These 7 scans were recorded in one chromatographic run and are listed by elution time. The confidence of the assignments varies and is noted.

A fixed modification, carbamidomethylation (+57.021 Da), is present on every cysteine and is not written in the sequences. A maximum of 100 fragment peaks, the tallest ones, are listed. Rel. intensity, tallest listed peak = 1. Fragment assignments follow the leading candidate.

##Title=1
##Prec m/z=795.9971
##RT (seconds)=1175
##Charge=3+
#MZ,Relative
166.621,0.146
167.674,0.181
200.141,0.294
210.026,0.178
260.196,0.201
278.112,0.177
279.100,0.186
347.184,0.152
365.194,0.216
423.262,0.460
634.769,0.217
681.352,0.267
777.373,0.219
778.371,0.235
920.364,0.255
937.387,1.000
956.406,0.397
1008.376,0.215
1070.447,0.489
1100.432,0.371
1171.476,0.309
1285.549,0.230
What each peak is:
260.196 y2
423.262 y3
681.352 y5
956.406 y7
1070.447 y8
1171.476 y9
1285.549 y10
365.194 b3
937.387 b8
1100.432 b9
778.371 y6-18
634.769 y10-17^2
347.184 b3-18
920.364 b8-17
200.141 a2
278.112 int(YN)
279.100 int(DY)
Candidate: NIHNNNDDYNTNCDEEYIK picked at isotope +1
How sure: 98%
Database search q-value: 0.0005
Precursor neutral mass: 2384.969 Da (M+1 peak)

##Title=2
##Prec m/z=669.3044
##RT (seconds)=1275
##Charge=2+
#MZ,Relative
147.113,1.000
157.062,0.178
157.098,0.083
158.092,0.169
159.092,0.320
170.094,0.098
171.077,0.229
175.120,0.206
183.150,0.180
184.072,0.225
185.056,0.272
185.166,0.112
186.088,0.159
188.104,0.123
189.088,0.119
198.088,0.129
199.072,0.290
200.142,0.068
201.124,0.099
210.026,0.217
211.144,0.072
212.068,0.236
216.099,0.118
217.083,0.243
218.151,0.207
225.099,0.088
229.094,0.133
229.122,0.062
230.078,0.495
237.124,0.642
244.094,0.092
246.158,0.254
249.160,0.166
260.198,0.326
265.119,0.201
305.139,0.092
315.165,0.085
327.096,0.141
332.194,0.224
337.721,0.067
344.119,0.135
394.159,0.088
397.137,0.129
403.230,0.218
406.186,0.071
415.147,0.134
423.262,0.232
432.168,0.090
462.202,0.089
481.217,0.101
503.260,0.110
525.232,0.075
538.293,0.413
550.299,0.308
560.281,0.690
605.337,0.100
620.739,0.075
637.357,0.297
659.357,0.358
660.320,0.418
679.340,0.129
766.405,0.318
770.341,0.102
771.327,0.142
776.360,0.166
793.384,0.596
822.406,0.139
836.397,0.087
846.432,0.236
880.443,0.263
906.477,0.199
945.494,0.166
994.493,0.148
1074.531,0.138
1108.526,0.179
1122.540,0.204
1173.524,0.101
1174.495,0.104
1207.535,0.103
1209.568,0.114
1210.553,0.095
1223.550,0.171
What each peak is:
147.113 y1
260.198 y2
423.262 y3
538.293 y4
637.357 y5
766.405 y6
880.443 y7
994.493 y8
1108.526 y9
1223.550 y10
230.078 b2
344.119 b3
212.068 b2-18
327.096 b3-17
Candidate: NN[+0.9840]NNNEVDYIK
How sure: 55%
Other contenders: N[+0.9840]NNNNEVDYIK - 35%; NNN[+0.9840]NNEVDYIK - 5%
Same sequence; the site is what is uncertain.
Precursor neutral mass: 1336.594 Da

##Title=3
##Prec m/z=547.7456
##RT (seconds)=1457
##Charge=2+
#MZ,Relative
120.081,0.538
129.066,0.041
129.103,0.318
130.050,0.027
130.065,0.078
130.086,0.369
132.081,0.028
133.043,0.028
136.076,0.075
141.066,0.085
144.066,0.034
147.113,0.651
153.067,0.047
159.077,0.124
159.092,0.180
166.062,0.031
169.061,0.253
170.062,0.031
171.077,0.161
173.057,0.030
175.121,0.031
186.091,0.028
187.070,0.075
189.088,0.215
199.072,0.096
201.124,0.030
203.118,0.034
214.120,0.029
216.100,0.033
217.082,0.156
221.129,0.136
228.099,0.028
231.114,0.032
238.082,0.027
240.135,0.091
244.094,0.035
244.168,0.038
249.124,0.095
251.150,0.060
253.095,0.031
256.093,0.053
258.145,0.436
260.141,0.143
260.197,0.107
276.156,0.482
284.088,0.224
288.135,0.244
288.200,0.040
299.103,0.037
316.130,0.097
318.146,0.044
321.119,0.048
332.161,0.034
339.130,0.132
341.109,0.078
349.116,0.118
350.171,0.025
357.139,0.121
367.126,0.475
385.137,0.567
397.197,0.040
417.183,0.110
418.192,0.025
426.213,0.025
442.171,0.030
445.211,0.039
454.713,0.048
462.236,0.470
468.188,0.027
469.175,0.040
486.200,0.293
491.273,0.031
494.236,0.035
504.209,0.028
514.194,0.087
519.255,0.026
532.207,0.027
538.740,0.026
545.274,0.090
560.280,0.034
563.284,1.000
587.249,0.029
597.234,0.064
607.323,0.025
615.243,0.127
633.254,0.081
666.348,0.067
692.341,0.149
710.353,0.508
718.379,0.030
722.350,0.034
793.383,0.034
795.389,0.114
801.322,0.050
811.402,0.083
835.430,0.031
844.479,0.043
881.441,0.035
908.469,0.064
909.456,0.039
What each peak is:
147.113 y1
276.156 y2
462.236 y3
563.284 y4
710.353 y5
811.402 y6
454.713 y7^2
187.070 b2
284.088 b3
385.137 b4
532.207 b5
633.254 b6
129.103 y1-18
130.086 y1-17
258.145 y2-18
445.211 y3-17
545.274 y4-18
692.341 y5-18
793.383 y6-18
397.197 y6-18^2
169.061 b2-18
367.126 b4-18
514.194 b5-18
615.243 b6-18
801.322 b7-18
159.077 a2
256.093 a3
357.139 a4
504.209 a5
538.740 prec-18^2
171.077 int(D[-18.0106]T-28)
199.072 int(D[-18.0106]T)
221.129 int(TF-28)
231.114 int(TF-18)
249.124 int(TF)
260.141 int(TW-28)
288.135 int(TW)
316.130 int(WE)
332.161 int(TFT-18)
350.171 int(TFT)
120.081 imm. F
159.092 imm. W
Candidate: EGD[-18.0106]TFTWEK
How sure: 80%
Other contenders: EGDT[-18.0106]FTWEK - 5%
Same sequence; the site is what is uncertain.
Precursor neutral mass: 1093.477 Da

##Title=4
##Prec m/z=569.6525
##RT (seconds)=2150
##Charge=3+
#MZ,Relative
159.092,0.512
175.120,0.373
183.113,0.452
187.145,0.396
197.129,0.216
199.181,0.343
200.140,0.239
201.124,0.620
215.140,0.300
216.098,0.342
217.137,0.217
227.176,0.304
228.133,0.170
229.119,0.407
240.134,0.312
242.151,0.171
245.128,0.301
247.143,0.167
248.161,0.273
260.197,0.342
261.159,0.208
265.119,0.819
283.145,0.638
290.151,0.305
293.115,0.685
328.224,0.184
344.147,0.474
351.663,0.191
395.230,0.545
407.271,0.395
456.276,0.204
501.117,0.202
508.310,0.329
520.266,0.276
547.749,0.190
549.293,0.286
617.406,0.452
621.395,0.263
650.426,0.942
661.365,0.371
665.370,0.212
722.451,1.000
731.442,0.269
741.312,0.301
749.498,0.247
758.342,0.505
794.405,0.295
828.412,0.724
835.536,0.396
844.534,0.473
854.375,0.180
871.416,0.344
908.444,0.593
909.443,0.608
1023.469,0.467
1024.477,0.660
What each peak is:
248.161 y2
395.230 y3
508.310 y4
621.395 y5
722.451 y6
835.536 y7
758.342 b6
871.416 b7
741.312 b6-17
854.375 b7-17
216.098 a2
328.224 int(IIT)
Candidate: NEEKEQIITILFTK picked at isotope +1
How sure: 99%
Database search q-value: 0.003
Precursor neutral mass: 1705.936 Da (M+1 peak)

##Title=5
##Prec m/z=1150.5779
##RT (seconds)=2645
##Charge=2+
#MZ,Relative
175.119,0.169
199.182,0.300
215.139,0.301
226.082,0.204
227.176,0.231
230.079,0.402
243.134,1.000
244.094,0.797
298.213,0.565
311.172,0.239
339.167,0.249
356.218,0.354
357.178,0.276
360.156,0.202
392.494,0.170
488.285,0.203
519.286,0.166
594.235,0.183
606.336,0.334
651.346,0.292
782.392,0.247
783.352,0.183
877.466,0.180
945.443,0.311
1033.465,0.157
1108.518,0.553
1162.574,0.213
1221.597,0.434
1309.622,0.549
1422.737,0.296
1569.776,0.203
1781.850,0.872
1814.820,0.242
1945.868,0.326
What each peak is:
175.119 y1
606.336 y5
1162.574 y10
1309.622 y11
1422.737 y12
1569.776 y13
1781.850 y15
243.134 b2
356.218 b3
519.286 b4
215.139 a2
360.156 int(PDF)
Candidate: LEIYPDFIFNNNN[+0.9840]VGFINR
How sure: 30%
Other contenders: LEIYPDFIFNNN[+0.9840]NVGFINR - 25%; LEIYPDFIFNN[+0.9840]NNVGFINR - 20%; LEIYPDFIFN[+0.9840]NNNVGFINR - 20%
Same sequence; the site is what is uncertain.
Precursor neutral mass: 2299.141 Da

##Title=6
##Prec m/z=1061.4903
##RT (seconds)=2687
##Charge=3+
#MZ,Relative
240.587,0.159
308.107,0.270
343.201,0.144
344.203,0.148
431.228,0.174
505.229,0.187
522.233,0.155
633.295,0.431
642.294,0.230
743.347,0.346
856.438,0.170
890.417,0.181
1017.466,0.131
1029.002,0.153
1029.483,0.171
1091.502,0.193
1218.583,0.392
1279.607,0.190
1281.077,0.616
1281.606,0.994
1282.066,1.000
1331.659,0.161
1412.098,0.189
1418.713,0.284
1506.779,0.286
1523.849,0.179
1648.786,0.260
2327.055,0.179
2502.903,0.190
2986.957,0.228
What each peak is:
505.229 y4
642.294 y5
743.347 y6
856.438 y7
1218.583 y11
1331.659 y12
1418.713 y13
1648.786 y15
890.417 y16^2
1281.077 y23^2
522.233 b4
344.203 b3-18
Candidate: TIFCVPMFEGYGMTESLGASFITHSQDR picked at isotope +1
How sure: 90%
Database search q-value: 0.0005
Precursor neutral mass: 3181.449 Da (M+1 peak)

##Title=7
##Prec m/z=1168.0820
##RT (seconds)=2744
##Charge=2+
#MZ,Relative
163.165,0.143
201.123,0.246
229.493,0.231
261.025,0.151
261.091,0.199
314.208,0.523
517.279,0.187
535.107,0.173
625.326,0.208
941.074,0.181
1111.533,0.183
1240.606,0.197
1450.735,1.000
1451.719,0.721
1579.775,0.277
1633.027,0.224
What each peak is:
625.326 y5
1111.533 y9
1240.606 y10
1450.735 y12
1579.775 y13
201.123 b2
314.208 b3
261.091 int(ME)
Candidate: SILYFMEPLECVNIYESVK picked at isotope +1
How sure: 90%
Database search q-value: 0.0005
Precursor neutral mass: 2334.149 Da (M+1 peak)

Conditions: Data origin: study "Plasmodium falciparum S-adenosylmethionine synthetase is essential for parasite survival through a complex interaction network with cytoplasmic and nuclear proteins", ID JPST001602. Cleavage enzyme: trypsin. Fragmentation | HCD.